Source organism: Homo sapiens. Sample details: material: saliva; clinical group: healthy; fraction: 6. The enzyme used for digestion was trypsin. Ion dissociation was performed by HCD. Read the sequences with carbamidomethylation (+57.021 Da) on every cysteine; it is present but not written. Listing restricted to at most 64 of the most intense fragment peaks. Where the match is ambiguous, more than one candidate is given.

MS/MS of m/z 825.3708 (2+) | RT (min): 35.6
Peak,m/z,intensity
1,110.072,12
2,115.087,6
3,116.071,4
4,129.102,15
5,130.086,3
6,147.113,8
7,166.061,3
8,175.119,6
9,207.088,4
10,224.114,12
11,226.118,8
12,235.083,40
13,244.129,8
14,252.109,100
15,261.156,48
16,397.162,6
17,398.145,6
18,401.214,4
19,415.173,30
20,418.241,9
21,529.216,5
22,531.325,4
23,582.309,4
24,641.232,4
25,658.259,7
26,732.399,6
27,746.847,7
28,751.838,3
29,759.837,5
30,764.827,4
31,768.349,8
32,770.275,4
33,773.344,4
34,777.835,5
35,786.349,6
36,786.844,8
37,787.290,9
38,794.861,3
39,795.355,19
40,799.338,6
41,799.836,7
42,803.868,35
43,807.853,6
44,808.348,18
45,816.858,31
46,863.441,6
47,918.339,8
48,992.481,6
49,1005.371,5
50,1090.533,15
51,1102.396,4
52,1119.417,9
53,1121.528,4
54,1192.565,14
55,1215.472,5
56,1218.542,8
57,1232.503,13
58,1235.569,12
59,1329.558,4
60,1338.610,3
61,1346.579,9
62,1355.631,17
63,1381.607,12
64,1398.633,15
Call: NHYNEEMSNLR(cit)NK
Estimated confidence: 95%
Elemental formula: C67H104N22O25S | Calculated monoisotopic mass: 1648.7264 Da | Precursor error: +0.4 ppm | Protein match: Desmoplakin (DSP, P15924) | Position in protein: 1197-1209 | Protein's organism: Homo sapiens | Precursor neutral mass: 1648.727 Da | Stretches of unproven order: none
Annotation: immonium H 110.072, y1-18 129.102, y1-17 130.086, y1 147.113, a2 224.114, b2-17 235.083, y2-17 244.129, b2 252.109, y2 261.156, b3-18 397.162, b3-17 398.145, y3-17 401.214, b3 415.173, y3 418.241, b4 529.216, y4 531.325, b5-17 641.232, b5 658.259, y6 732.399, y12-17^2 759.837, y12^2 768.349, b6-17 770.275, precursor-17^2 816.858, y7 863.441, b7 918.339, y8 992.481, b8 1005.371, b9-17 1102.396, b9 1119.417, y9 1121.528, b10-17 1215.472, y10-17 1218.542, b10 1232.503, y10 1235.569, y11-17 1381.607, y11 1398.633